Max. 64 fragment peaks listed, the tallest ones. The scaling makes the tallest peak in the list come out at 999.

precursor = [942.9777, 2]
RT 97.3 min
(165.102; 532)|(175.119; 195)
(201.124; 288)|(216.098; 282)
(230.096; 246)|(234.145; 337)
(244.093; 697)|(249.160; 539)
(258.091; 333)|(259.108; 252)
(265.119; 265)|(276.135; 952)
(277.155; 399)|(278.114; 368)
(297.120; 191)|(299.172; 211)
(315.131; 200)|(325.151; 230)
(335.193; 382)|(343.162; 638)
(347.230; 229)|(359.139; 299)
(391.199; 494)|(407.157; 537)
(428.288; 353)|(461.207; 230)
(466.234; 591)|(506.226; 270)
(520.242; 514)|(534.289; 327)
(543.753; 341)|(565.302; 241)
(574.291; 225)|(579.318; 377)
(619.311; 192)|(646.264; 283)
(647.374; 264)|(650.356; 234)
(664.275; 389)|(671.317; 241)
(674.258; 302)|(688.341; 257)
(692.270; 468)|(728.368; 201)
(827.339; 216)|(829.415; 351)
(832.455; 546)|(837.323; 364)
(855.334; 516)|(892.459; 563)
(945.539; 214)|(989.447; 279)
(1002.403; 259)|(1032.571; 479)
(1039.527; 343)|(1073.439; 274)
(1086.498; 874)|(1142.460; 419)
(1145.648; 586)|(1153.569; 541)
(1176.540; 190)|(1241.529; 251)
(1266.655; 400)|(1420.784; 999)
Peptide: IYNEVINFGGQAIMTSK (high, 99%)
Mods: none | Calculated mass: 1883.9451 Da | Explained intensity: 33% | Cleavages seen: 12 of 16 | Source protein: 3-deoxy-manno-octulosonate cytidylyltransferase (kdsB, Q8RFA8) | Location: 54-70 | Species: Fusobacterium nucleatum | Precursor neutral mass: 1883.941 Da | Order taken from the database: I1-Y2, G9-Q11, S16-K17
Fragment annotation:
- 343.162: int. NEV
- 466.234: y4
- 892.459: y9
- 1153.569: y11
- 249.160: a2
- 407.157: int. YNE
- 520.242: b4
- 391.199: b3
- 1266.655: y12
- 277.155: b2
- 335.193: y3
- 579.318: y5
- 829.415: b7-NH3
- 1039.527: y10
- 234.145: y2
- 506.226: int. YNEV
- 650.356: y6
- 325.151: int. NEV-H2O
- 619.311: b5

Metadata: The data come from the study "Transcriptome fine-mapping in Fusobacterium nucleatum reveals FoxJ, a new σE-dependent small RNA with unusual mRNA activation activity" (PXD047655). Species: Fusobacterium nucleatum subsp. nucleatum ATCC 23726. Experimental condition: strain: ATCC 23726; material: cells; genome: NZ_CP028109.1. Enzyme: trypsin. Instrument: Orbitrap Fusion; fragmentation: HCD.